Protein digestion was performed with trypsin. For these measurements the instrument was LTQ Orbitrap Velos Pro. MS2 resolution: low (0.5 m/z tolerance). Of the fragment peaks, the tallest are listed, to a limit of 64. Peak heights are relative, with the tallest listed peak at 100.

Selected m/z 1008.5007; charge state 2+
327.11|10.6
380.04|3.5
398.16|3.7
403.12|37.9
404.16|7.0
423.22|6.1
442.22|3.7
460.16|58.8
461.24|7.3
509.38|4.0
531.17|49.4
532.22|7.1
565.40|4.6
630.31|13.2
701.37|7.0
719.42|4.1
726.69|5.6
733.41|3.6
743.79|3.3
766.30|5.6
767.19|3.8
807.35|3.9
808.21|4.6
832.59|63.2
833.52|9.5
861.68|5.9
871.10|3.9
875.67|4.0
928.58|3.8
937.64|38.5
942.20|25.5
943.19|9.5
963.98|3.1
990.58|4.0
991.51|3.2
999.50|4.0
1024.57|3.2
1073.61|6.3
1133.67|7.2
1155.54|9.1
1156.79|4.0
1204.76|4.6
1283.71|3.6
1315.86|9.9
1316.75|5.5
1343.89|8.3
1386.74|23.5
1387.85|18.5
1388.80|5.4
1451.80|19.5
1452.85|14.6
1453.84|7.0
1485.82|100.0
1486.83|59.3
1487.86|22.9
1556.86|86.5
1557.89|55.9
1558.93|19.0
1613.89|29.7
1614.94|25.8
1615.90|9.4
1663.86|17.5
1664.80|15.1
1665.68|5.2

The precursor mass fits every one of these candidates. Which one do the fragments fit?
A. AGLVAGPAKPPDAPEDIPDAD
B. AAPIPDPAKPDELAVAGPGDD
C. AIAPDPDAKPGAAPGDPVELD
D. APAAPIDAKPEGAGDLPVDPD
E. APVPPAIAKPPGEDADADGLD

AAPIPDPAKPDELAVAGPGDD, choice B.

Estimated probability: 0.99
What each peak is: 403.12 is y4, 460.16 is y5, 531.17 is y6, 630.31 is y7, 701.37 is y8, 1155.54 is y12, 1283.71 is y13, 1451.80 is y15, 1663.86 is y17, 832.59 is y17(2+), 937.64 is y19(2+), 565.40 is b6, 733.41 is b8, 1073.61 is b11, 1315.86 is b13, 1386.74 is b14, 1485.82 is b15, 1556.86 is b16, 1613.89 is b17, 942.20 is b20(2+), 442.22 is y5-H2O, 928.58 is y19-H2O(2+), 963.98 is y20-H2O(2+), 999.50 is prec-H2O(2+), 404.16 is y4 13C, 461.24 is y5 13C, 532.22 is y6 13C, 1316.75 is b13 13C, 1387.85 is b14 13C, 1452.85 is y15 13C, 1486.83 is b15 13C, 1557.89 is b16 13C, 1614.94 is b17 13C, 1664.80 is y17 13C